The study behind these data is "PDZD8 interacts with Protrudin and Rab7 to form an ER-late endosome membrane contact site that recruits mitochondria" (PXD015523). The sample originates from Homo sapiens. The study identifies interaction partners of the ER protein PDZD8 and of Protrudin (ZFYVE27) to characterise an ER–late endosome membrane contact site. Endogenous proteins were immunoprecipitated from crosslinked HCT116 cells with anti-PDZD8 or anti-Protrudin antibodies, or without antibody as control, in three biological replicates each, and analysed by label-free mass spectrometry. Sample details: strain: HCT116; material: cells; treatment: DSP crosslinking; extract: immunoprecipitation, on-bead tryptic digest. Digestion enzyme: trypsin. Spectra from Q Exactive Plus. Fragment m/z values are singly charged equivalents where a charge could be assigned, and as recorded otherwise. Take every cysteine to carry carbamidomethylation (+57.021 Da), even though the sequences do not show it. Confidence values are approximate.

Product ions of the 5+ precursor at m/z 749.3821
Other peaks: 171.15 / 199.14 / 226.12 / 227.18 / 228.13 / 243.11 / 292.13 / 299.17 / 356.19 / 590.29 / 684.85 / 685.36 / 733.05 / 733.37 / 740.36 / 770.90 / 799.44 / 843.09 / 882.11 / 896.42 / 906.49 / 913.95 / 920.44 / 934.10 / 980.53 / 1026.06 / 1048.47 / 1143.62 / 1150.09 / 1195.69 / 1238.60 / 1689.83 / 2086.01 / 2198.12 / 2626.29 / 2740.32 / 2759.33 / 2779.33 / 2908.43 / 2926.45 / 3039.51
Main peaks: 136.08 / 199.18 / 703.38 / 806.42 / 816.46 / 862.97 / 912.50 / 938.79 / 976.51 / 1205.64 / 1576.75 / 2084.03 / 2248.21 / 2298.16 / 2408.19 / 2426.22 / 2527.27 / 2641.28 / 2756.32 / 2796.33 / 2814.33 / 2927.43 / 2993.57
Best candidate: LIYQGQLLGDDTQTLGSLHLPPNCVLHCHVSTR - probable
Mods: only the fixed ones; Calculated monoisotopic mass: 3741.8719 Da; Share of listed intensity explained: 58%; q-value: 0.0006; From protein: Transmembrane and ubiquitin-like domain-containing protein 1 (TMUB1, Q9BVT8); Taxon: Homo sapiens; Precursor neutral mass: 3741.874 Da
Peak identities:
896.42: y7
740.36: y12²⁺
1576.75: y13
1689.83: y14
913.95: y15²⁺
2084.03: y18
733.05: y19³⁺
2298.16: y20
2426.22: y21
2527.27: y22
843.09: y22³⁺
2814.33: y25
938.79: y25³⁺
2927.43: y26
227.18: b2
703.38: b6
816.46: b7
2408.19: y21-H2O
2740.32: y24-NH3
2796.33: y25-H2O
799.44: b7-NH3
199.18: a2
292.13: int YQ
299.17: int GQL
136.08: imm Y